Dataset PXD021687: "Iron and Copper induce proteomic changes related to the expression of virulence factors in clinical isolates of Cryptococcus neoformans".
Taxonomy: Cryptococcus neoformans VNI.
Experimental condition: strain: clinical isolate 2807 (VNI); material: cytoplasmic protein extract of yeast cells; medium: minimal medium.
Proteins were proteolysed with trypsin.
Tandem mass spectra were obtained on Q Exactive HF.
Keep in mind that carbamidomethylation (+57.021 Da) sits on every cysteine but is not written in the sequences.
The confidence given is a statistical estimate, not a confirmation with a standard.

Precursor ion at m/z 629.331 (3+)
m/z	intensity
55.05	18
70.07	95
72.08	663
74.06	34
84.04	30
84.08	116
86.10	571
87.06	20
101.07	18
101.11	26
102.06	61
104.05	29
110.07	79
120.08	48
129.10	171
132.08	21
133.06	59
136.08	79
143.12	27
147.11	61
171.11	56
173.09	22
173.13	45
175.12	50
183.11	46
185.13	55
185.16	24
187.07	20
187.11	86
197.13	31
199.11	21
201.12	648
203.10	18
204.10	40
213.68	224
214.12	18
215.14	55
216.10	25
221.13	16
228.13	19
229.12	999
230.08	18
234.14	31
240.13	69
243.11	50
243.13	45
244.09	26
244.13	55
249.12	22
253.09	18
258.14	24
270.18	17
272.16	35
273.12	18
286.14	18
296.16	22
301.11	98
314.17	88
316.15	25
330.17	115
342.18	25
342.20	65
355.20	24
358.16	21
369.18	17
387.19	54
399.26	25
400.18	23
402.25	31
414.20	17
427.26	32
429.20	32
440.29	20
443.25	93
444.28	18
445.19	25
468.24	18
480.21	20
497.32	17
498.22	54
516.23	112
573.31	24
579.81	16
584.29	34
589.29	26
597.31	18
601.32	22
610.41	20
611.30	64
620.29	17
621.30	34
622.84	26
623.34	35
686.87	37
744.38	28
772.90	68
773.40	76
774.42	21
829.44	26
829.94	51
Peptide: VEIGDQVTVGQCRPLSK - 99%
Modified residues: only the fixed ones | Calculated monoisotopic mass: 1884.9727 Da | Matched intensity: 65% | Cleavages seen: 9 of 16 | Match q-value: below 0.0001 | Species: Cryptococcus neoformans | Precursor neutral mass: 1884.971 Da
Identified fragments:
147.11: y1
74.06: y1 2+
234.14: y2
444.28: y4
573.31: y10 2+
622.84: y11 2+
686.87: y12 2+
744.38: y13 2+
772.90: y14 2+
829.44: y15 2+
229.12: b2
342.20: b3
129.10: y1-H2O
427.26: y4-NH3
201.12: a2
143.12: IG-CO internal
171.11: IG internal
215.14: EI-CO internal
216.10: DQ-CO internal
228.13: QV internal
240.13: TVG-H2O internal
243.13: EI internal
244.09: DQ internal
258.14: TVG internal
286.14: IGD internal
301.11: GDQ internal
400.18: GDQV internal
414.20: IGDQ internal
70.07: imm P
72.08: imm V
84.04: imm E-H2O
84.08: imm K-NH3
86.10: imm L/I
101.07: imm Q
101.11: imm K
102.06: imm E
623.34: y11 2+ 13C
773.40: y14 2+ 13C
829.94: y15 2+ 13C